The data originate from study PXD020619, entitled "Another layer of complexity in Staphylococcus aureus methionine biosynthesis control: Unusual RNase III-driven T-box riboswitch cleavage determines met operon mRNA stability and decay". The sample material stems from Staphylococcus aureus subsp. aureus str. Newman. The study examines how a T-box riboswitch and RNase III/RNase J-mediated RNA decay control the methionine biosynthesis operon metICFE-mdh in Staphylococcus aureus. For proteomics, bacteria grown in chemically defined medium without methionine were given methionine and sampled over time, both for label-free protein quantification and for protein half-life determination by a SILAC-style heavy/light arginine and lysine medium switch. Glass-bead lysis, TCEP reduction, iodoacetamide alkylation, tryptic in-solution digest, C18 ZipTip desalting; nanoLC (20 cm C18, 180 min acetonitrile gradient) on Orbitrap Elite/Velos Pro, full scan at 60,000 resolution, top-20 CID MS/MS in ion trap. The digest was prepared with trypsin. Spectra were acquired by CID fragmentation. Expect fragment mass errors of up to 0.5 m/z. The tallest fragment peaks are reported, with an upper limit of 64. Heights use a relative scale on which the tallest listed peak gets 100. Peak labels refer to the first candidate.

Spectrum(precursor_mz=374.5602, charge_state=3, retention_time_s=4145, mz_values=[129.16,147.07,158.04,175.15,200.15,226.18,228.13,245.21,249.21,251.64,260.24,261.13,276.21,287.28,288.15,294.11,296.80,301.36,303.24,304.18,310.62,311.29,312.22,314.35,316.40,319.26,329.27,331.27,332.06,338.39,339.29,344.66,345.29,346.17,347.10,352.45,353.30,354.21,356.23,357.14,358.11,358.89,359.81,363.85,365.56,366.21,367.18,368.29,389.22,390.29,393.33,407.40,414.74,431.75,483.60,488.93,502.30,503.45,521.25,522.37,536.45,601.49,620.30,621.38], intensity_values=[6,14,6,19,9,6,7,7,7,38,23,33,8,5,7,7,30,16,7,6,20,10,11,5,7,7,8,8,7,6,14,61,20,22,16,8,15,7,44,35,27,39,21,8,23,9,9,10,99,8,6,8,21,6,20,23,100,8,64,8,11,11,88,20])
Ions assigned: y1+ +K (147.07), y2+ +I (260.24), y3+ +E (389.22), y4+ +I (502.30), y4++ (251.64), y5+ +V (601.49), y5++ (301.36), y7++ +IN (414.74), y8++ +H (483.60), b2+ +(+57.02)-VH (294.11), b4+ +IN (521.25), b4++ (261.13), b5+ +V (620.30), b5++ (310.62), b7++ +IE (431.75), y3+ isotope (390.29), y4+ isotope (503.45), b4+ isotope (522.37), b5+ isotope (621.38)
Plausible peptides:
#1 (+57.02)-VHINVIEIK	80%
#2 VH(+57.02)INVIEIK	10%
#3 anything else	10%
From protein: Small ribosomal subunit protein uS3 (rpsC, A6QJ86); Taxon: Staphylococcus aureus